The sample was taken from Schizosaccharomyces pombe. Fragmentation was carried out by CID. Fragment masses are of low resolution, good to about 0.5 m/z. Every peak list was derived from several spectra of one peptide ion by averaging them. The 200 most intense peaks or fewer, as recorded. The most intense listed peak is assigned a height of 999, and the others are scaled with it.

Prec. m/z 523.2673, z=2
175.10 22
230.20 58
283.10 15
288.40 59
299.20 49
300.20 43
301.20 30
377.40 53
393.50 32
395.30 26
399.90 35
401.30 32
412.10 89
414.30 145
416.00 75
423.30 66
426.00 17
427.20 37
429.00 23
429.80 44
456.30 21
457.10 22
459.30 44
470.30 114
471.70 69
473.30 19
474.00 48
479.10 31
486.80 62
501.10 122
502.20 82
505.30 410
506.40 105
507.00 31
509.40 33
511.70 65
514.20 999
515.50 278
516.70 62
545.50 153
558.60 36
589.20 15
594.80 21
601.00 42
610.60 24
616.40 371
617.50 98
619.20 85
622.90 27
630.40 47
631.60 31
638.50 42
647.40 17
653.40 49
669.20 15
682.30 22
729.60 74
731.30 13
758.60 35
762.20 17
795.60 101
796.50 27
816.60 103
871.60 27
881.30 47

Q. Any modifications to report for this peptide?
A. Nope.

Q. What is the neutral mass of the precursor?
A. Using (m/z − 1.00728) × 2, the mass is 1044.520 Da.

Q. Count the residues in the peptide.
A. It has 9 residues.

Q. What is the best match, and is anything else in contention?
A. DNSLAEQLR
Reliability: confident

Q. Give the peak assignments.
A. 175.10 = y1+, 230.20 = b2+, 288.40 = y2+, 299.20 = b3-H2O+, 501.10 = b5+, 514.20 = prec-H2O++, 545.50 = y4+, 616.40 = y5+, 617.50 = y5+ M+1, 630.40 = b6+, 729.60 = y6+, 758.60 = b7+, 816.60 = y7+, 871.60 = b8+

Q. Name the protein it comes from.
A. Brefeldin A resistance protein (hba1, Q09146), residues 376 to 384.

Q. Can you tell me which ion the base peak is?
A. At m/z 514.20 the ion is prec-H2O++, which denotes the whole peptide after loss of water.